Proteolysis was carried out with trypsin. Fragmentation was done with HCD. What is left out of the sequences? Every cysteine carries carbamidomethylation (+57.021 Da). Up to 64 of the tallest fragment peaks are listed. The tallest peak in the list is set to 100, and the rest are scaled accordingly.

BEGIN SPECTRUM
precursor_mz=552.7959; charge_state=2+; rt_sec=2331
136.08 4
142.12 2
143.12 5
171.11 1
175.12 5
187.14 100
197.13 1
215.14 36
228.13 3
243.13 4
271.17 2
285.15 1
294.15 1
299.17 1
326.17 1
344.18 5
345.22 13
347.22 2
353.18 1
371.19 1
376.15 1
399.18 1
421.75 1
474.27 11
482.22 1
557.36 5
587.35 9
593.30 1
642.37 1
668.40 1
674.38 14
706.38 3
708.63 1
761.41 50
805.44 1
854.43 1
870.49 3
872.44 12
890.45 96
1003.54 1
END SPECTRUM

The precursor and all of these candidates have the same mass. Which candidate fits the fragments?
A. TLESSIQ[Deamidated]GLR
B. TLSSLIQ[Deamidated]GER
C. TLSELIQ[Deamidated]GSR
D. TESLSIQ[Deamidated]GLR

A: TLESSIQ[Deamidated]GLR.

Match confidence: 0.99
Interpreted peaks: [(143.12, "internal GL-CO"), (171.11, "internal GL"), (175.12, "y(1)"), (187.14, "a(2)"), (197.13, "b(2)-H2O"), (215.14, "b(2)"), (243.13, "internal LE"), (271.17, "y(2)-NH3"), (326.17, "b(3)-H2O"), (344.18, "b(3)"), (345.22, "y(3)"), (474.27, "y(4)"), (587.35, "y(5)"), (674.38, "y(6)"), (761.41, "y(7)"), (872.44, "y(8)-H2O"), (890.45, "y(8)"), (1003.54, "y(9)")]